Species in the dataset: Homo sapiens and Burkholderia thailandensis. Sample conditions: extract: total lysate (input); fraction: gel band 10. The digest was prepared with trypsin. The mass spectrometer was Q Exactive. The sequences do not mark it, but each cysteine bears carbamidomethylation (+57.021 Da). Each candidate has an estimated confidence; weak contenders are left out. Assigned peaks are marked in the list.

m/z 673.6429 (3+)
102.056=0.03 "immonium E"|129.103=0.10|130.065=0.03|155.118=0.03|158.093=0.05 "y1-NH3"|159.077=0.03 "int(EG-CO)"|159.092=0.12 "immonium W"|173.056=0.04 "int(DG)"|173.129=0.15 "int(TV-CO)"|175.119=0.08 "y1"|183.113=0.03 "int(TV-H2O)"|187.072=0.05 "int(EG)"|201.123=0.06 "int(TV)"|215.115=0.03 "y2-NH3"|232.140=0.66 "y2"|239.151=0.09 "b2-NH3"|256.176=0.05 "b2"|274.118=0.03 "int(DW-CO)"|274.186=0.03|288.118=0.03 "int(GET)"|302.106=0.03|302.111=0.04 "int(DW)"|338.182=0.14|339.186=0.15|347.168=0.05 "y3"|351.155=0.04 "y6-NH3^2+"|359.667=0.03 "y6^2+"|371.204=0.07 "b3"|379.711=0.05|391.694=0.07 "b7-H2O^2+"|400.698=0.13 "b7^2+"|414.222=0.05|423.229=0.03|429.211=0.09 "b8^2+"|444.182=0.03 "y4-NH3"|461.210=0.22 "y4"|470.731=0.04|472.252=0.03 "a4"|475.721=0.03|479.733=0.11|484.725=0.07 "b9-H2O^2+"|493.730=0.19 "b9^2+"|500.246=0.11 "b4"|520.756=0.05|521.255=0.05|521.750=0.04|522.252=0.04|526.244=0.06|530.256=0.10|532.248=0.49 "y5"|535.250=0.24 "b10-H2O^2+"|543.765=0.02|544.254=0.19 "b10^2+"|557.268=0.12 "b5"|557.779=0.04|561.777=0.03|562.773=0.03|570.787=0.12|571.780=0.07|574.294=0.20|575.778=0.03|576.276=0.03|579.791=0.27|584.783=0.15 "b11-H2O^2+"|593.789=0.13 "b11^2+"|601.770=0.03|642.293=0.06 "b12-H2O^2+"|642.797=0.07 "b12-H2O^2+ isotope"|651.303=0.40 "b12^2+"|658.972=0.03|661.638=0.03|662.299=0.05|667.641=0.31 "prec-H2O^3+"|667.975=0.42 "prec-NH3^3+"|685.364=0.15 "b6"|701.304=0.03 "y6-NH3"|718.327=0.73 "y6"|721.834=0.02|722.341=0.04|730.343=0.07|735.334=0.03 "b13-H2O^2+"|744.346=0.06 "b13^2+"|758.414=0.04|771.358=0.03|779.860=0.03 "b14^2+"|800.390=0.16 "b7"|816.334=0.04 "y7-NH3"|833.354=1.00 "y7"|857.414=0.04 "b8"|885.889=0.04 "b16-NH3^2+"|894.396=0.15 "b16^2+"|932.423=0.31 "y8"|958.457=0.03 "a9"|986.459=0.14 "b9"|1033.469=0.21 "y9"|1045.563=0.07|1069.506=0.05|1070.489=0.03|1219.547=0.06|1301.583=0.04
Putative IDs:
- VRDEGKDGETVDWANDGR	high
Formula: C82H127N27O33
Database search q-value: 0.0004
From protein: Surface antigen domain-containing protein (C7S16_0296, A0AAW9CUY1)
Residues: 58-75
Species: Burkholderia thailandensis
Measured neutral mass: 2017.907 Da